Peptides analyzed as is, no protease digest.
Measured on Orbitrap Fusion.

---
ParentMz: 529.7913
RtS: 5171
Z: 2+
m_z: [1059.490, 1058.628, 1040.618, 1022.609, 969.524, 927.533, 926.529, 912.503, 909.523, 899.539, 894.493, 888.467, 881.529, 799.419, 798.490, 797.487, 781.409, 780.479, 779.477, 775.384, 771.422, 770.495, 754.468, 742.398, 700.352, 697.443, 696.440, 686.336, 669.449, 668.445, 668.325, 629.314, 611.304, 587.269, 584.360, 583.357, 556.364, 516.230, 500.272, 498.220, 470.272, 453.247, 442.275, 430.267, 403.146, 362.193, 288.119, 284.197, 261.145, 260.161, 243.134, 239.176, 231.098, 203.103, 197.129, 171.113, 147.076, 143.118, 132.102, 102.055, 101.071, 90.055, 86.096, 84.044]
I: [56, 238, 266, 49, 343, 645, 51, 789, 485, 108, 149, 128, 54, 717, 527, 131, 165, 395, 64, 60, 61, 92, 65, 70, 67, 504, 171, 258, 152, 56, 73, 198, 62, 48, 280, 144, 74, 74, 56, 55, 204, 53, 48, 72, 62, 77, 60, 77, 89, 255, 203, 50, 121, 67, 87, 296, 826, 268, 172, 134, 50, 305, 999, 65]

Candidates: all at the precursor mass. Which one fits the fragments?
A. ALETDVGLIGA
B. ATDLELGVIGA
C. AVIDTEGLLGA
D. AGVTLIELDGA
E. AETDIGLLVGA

C.

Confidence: 99%
Annotation: 84.04 Imm-E-18, 86.10 Imm-L/I, 90.06 y(1), 102.06 Imm-E, 143.12 a(2), 147.08 y(2), 171.11 b(2), 203.10 int(TE-28), 231.10 int(TE), 260.16 y(3), 284.20 b(3), 288.12 int(TEG), 403.15 int(DTEG), 430.27 y(5), 500.27 b(5), 611.30 b(6)-18, 629.31 b(6), 668.33 b(7)-18, 686.34 b(7), 771.42 a(8), 775.38 y(8), 781.41 b(8)-18, 799.42 b(8), 888.47 y(9), 894.49 b(9)-18, 912.50 b(9), 969.52 b(10)
Probably co-isolated: RIAELLTEL (2+, m/z 529.32): 132.10 y(1), 261.15 y(2), 362.19 y(3), 470.27 b(4), 583.36 b(5), 696.44 b(6), 797.49 b(7), 926.53 b(8)